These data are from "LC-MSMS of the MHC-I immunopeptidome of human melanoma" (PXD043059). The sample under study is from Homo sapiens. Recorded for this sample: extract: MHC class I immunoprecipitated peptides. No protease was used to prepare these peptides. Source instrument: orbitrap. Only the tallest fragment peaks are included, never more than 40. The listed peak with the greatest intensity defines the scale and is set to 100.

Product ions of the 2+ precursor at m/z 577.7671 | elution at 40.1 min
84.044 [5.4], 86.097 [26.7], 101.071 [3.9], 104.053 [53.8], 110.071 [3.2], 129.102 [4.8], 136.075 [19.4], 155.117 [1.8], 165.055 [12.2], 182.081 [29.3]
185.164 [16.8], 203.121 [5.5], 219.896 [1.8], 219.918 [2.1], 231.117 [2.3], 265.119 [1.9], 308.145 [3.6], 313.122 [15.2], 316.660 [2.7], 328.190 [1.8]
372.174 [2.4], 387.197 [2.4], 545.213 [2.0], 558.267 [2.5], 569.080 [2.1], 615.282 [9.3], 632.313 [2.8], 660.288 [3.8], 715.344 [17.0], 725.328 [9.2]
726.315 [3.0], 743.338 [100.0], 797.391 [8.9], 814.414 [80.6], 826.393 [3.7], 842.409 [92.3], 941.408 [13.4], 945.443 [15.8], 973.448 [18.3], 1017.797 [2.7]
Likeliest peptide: RTENGGQVMY - 0.99
Elemental formula: C47H75N15O17S; Error: +0.9 ppm; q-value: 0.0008; Taxon: Homo sapiens; Measured neutral mass: 1153.520 Da; Order taken from the database: R1-E3, N4-G5
Identified fragments:
84.044 [5.4] = imm. E-H2O, 86.097 [26.7] = n/a, 101.071 [3.9] = imm. Q, 104.053 [53.8] = imm. M, 110.071 [3.2] = n/a, 129.102 [4.8] = n/a, 136.075 [19.4] = imm. Y, 155.117 [1.8] = n/a, 165.055 [12.2] = n/a, 182.081 [29.3] = y1
185.164 [16.8] = n/a, 203.121 [5.5] = internal VM-CO, 219.896 [1.8] = n/a, 219.918 [2.1] = n/a, 231.117 [2.3] = internal VM, 265.119 [1.9] = n/a, 308.145 [3.6] = b6++, 313.122 [15.2] = y2, 316.660 [2.7] = n/a, 328.190 [1.8] = n/a
372.174 [2.4] = b7++, 387.197 [2.4] = b3, 545.213 [2.0] = n/a, 558.267 [2.5] = b5, 569.080 [2.1] = n/a, 615.282 [9.3] = b6, 632.313 [2.8] = n/a, 660.288 [3.8] = n/a, 715.344 [17.0] = a7, 725.328 [9.2] = b7-H2O
726.315 [3.0] = b7-NH3, 743.338 [100.0] = b7, 797.391 [8.9] = n/a, 814.414 [80.6] = a8, 826.393 [3.7] = n/a, 842.409 [92.3] = b8, 941.408 [13.4] = n/a, 945.443 [15.8] = n/a, 973.448 [18.3] = b9, 1017.797 [2.7] = n/a